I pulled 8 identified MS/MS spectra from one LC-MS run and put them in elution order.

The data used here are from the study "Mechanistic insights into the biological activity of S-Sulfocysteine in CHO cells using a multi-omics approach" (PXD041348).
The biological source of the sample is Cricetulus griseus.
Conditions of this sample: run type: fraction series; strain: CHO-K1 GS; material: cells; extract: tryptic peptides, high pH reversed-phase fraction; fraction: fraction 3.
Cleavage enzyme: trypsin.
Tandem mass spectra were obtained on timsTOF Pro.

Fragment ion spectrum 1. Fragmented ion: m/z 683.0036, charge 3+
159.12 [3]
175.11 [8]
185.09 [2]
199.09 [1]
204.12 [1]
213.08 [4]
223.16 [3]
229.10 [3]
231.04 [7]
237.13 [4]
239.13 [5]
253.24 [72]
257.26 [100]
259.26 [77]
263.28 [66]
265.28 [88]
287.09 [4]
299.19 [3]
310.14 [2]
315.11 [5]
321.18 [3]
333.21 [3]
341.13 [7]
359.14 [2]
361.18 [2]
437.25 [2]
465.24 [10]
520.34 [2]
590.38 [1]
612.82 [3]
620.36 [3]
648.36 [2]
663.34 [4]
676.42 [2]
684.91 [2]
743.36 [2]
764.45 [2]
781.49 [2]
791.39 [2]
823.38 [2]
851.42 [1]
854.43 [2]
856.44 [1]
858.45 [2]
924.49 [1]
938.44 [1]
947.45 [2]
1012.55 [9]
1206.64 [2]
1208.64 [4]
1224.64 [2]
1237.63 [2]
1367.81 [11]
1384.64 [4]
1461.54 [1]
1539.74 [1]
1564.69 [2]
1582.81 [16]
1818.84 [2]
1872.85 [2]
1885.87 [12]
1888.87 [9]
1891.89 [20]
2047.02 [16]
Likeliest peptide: [TMTpro]-C[Carbamidomethyl]PTC[Carbamidomethyl]PDAC[Carbamidomethyl]SSK[TMTpro]R - fairly high
Modified residues: a TMTpro tag on the N-terminus, carbamidomethylation on C1, carbamidomethylation on C4, carbamidomethylation on C8 and a TMTpro tag on K11 | Monoisotopic mass: 2045.9942 Da | Precursor mass error: -2.6 ppm | Intensity explained: 7%
Assigned peaks:
a1 437.25
b1 465.24
y8 2+ 612.82
b3 663.34
y10 2+ 743.36
y4-NH3 764.45
y4 781.49
b4 823.38
y5-NH3 924.49
y6 1012.55
y8-H2O 1206.64
y8 1224.64
y9 1384.64

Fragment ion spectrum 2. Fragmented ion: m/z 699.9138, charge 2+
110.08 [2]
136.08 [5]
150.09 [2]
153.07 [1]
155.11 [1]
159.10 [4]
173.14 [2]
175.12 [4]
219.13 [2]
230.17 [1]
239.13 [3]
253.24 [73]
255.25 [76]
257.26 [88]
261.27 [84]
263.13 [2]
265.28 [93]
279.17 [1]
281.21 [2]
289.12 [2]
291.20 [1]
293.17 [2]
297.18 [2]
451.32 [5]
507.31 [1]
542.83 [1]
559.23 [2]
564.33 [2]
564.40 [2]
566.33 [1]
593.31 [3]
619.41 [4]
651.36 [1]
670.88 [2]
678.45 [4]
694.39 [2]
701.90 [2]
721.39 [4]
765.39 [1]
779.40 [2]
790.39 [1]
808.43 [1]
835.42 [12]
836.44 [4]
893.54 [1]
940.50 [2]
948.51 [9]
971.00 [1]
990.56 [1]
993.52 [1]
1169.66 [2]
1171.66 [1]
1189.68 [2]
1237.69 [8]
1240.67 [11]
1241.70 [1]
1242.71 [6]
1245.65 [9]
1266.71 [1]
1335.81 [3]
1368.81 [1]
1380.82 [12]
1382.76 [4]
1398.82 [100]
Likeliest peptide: [TMTpro]-SNSQNIK[TMTpro] - fairly high
Modified residues: a TMTpro tag on the N-terminus and a TMTpro tag on K7 | Monoisotopic mass: 1397.8124 Da | Precursor mass error: +0.5 ppm | Intensity explained: 20%
Assigned peaks:
y1 451.32
y2 564.40
b3 593.31
y3 678.45
b4 721.39
b5 835.42
y5 893.54
b6 948.51
y6-NH3 990.56
prec 1398.82

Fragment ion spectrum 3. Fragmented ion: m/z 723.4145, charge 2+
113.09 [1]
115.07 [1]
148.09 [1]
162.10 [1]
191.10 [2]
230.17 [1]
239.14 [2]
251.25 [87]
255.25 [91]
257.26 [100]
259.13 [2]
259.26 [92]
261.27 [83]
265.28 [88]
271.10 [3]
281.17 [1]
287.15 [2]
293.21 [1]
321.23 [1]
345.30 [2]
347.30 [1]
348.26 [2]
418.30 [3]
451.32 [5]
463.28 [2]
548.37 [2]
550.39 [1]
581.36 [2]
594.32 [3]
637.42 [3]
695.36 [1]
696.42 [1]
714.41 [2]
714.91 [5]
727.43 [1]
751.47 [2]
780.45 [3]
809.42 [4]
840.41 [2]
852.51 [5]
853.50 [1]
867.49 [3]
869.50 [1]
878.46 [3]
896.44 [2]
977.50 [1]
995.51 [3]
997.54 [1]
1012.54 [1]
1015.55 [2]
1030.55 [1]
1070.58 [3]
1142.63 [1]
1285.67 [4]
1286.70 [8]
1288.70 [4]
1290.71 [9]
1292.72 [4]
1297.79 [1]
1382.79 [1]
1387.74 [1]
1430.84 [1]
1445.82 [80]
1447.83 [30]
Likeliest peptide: [TMTpro]-ASMTNSVK[TMTpro] - fairly high
Modified residues: a TMTpro tag on the N-terminus and a TMTpro tag on K8 | Monoisotopic mass: 1444.8205 Da | Precursor mass error: -4.2 ppm | Intensity explained: 16%
Assigned peaks:
a1 348.26
y1 451.32
b2 463.28
y2 550.39
b3 594.32
y3 637.42
b4 695.36
prec-H2O 2+ 714.41
prec-NH3 2+ 714.91
y4 751.47
b5 809.42
y5 852.51
b6 896.44
b7-H2O 977.50
b7 995.51
y7 1070.58
prec 1445.82

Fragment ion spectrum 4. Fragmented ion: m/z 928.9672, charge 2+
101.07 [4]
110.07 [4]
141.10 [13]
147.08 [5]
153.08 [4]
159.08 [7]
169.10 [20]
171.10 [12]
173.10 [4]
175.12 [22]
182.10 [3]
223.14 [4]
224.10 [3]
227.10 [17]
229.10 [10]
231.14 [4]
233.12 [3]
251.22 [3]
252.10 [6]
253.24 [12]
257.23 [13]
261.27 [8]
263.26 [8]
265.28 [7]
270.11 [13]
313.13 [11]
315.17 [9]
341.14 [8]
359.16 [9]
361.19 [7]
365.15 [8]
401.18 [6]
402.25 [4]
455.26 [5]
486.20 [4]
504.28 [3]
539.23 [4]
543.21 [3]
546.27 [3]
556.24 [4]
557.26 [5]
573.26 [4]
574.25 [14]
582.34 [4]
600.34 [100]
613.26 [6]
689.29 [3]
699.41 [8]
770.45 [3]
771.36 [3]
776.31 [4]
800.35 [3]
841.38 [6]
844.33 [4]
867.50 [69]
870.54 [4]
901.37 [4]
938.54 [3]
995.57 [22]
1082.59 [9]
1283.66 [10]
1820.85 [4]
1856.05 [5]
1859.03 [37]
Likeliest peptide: [Acetyl]-ASSAQSGGSSGAPAVPTVQR - fairly high
Modified residues: acetylation on the N-terminus | Monoisotopic mass: 1855.9024 Da | Precursor mass error: +9.4 ppm | Intensity explained: 51%
Assigned peaks:
imm. Q 101.07
internal SA 159.08
internal AP 169.10
b3-H2O 270.11
b4-H2O 341.14
b4 359.16
b6-H2O 556.24
b6 574.25
y5-H2O 582.34
y5 600.34
b7-H2O 613.26
y6 699.41
y7 770.45
b10-H2O 844.33
y8 867.50
b11-H2O 901.37
y9 938.54
y10 995.57
y11 1082.59
y14 1283.66

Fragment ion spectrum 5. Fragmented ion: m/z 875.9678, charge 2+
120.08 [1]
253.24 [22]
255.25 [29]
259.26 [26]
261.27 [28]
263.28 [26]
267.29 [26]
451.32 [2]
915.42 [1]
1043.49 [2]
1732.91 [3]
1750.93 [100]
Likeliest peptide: [TMTpro]-SC[Carbamidomethyl]SEFQGSLK[TMTpro] - fairly high
Modified residues: a TMTpro tag on the N-terminus, carbamidomethylation on C2 and a TMTpro tag on K10 | Monoisotopic mass: 1749.9217 Da | Precursor mass error: -0.4 ppm | Intensity explained: 40%
Assigned peaks:
imm. F 120.08
y1 451.32
b5 915.42
b6 1043.49
prec 1750.93

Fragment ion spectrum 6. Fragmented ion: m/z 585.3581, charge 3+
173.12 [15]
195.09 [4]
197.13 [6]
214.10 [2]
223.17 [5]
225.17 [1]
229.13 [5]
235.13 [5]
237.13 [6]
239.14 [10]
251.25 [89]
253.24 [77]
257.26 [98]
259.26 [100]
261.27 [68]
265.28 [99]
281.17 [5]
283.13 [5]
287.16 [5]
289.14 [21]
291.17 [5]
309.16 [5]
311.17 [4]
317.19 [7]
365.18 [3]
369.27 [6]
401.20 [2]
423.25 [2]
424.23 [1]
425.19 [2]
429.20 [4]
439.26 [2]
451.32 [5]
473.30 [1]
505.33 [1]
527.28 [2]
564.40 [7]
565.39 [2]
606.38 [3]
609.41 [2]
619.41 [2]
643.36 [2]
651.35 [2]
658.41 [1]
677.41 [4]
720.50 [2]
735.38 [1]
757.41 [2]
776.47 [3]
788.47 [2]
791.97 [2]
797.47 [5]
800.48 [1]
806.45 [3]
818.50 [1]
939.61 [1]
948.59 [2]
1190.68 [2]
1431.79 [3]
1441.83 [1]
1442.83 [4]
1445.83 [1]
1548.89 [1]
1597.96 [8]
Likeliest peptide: [TMTpro]-SLTAEIDRLK[TMTpro] - fairly high
Modified residues: a TMTpro tag on the N-terminus and a TMTpro tag on K10 | Monoisotopic mass: 1753.0595 Da | Precursor mass error: -4.0 ppm | Intensity explained: 4%
Assigned peaks:
y1 451.32
b2 505.33
y2 564.40
b3 606.38
b9-H2O 2+ 643.36
b4 677.41
y3 720.50
b5 806.45
y4-NH3 818.50
b8 1190.68

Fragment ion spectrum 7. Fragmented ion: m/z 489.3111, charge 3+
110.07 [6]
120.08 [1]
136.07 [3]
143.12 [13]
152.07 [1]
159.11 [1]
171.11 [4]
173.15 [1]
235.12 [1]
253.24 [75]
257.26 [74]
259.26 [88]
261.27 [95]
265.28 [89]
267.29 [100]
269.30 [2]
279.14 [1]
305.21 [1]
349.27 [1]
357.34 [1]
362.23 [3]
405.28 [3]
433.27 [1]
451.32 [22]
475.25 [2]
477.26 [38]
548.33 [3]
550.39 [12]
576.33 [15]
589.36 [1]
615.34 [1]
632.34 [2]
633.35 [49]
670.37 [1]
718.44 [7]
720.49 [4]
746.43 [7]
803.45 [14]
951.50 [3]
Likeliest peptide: [TMTpro]-GDVGLGLVK[TMTpro] - high
Modified residues: a TMTpro tag on the N-terminus and a TMTpro tag on K9 | Monoisotopic mass: 1464.9161 Da | Precursor mass error: -3.2 ppm | Intensity explained: 23%
Assigned peaks:
whole tag 305.21
b1 362.23
y1 451.32
b2 477.26
a3 548.33
y2 550.39
b3 576.33
b4-H2O 615.34
b4 633.35
a5 718.44
y4 720.49
b5 746.43
b6 803.45

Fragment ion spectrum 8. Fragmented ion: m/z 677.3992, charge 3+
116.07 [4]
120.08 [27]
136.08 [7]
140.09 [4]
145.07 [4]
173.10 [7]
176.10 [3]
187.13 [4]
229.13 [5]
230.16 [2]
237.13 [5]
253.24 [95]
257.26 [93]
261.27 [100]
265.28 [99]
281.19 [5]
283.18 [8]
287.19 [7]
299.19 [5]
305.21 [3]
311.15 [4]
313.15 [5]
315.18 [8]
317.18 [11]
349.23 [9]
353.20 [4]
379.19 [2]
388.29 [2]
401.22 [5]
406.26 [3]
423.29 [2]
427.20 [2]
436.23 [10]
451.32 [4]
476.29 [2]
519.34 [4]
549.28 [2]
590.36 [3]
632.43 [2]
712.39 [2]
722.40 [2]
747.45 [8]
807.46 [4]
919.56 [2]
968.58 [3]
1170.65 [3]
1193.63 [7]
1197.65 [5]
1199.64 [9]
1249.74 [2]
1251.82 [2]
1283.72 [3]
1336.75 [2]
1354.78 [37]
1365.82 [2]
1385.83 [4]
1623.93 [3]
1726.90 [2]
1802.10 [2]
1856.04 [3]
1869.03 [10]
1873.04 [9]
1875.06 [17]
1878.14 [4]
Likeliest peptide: [TMTpro]-TIIDLSDTYK[TMTpro]PR - fairly high
Modified residues: a TMTpro tag on the N-terminus and a TMTpro tag on K10 | Monoisotopic mass: 2029.1705 Da | Precursor mass error: +2.6 ppm | Intensity explained: 5%
Assigned peaks:
imm. Y 136.08
whole tag 305.21
b1 406.26
b2 519.34
b3 632.43
b4 747.45
y5 968.58
y8 1283.72